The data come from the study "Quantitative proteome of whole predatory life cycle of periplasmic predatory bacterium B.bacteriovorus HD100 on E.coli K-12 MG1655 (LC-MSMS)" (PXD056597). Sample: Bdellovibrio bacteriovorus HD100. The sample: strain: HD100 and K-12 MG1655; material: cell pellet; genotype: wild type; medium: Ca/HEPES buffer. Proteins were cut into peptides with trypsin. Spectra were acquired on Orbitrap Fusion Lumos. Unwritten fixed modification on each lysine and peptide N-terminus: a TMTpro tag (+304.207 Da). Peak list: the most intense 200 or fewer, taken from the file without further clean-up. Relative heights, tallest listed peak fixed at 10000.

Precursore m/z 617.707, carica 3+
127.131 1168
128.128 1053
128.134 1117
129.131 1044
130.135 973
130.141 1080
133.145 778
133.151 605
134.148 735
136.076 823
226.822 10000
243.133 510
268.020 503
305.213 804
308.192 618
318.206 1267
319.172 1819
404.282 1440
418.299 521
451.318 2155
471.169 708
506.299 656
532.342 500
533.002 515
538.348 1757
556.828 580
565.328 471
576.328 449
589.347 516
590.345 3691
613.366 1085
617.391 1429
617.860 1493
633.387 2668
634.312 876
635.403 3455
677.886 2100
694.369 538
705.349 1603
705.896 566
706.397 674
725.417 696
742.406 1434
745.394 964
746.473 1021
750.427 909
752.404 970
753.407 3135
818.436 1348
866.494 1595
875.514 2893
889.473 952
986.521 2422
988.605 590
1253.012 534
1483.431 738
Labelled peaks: 127.131: reporter ion | 128.128: reporter ion | 128.134: reporter ion | 129.131: reporter ion | 130.135: reporter ion | 130.141: reporter ion | 133.145: reporter ion | 133.151: reporter ion | 134.148: reporter ion | 305.213: tag ion | 318.206: y3++ | 451.318: y1 | 538.348: y2 | 617.391: y3-H2O | 633.387: b3 | 635.403: y3 | 746.473: b4 | 750.427: y4 | 875.514: b5 | 988.605: b6
Best candidate: QTVLEIIDPSK [98%]
PTMs: only the fixed ones
Formula: C71[13C]14H145N15[15N]4O25
Share of listed intensity explained: 36%
Backbone bonds with an ion: 8 of 10
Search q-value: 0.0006
Source protein: Lon protease (lon, Q6MH16)
Residues: 179-189
Looks chimeric with: VADYIPALATVDGSR, 3+, precursor 618.01. Ions: 319.172: y3 | 590.345: b3 | 634.312: y6 | 705.349: y7 | 753.407: b4 | 818.436: y8 | 866.494: b5 | 889.473: y9 | 986.521: y10